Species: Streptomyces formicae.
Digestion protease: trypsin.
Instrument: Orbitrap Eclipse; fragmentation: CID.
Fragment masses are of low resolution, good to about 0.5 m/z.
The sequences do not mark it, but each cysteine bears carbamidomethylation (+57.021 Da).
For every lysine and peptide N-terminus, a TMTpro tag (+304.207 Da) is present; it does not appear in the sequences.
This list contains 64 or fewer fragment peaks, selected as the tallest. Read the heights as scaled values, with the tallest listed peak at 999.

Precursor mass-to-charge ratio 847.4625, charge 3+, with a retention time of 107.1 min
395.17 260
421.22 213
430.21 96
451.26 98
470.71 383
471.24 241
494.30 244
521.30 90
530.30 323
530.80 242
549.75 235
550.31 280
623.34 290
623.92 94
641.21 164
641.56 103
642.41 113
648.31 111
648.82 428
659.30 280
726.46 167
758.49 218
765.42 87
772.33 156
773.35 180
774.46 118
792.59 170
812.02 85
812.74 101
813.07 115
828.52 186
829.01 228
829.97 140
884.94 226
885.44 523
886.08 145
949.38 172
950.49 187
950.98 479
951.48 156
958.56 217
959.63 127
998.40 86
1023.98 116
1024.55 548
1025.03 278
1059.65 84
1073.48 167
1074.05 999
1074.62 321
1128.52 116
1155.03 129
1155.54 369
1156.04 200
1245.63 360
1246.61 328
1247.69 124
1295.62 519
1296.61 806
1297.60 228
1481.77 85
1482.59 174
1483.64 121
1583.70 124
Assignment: GTPVVTVTGEPAELLMFVYGR (confidence 99%)
Modifications: only the fixed ones
Formula: C110[13C]7H187N25[15N]2O33S
Precursor mass error: -1.0 ppm
Cleavages seen: 12 of 20
Protein match: Uncharacterized protein (KY5_2021, A0A291Q5P7)
Protein positions: 165-185
Species: Streptomyces formicae
Order not fixed by the main ion series: G1-V4, T6-V7, G9-E10, P11-E13, G20-R21
Fragment annotation:
  1074.05 b18 2+
  1024.55 b17 2+
  885.44 y7
  1295.62 y11
  950.98 b16 2+
  648.82 y11 2+
  1155.54 b19 2+
  1245.63 b10
  1246.61 b10 13C
  530.30 b8 2+
  623.34 b10 2+ or y5-H2O
  659.30 b4
  395.17 y3
  494.30 y4
  884.94 b15 2+
  758.49 b5
  958.56 b7
  828.52 b14 2+
  641.21 y5
  772.33 y6
  959.63 b7 13C
  998.40 y8
  1481.77 y13
  1059.65 b8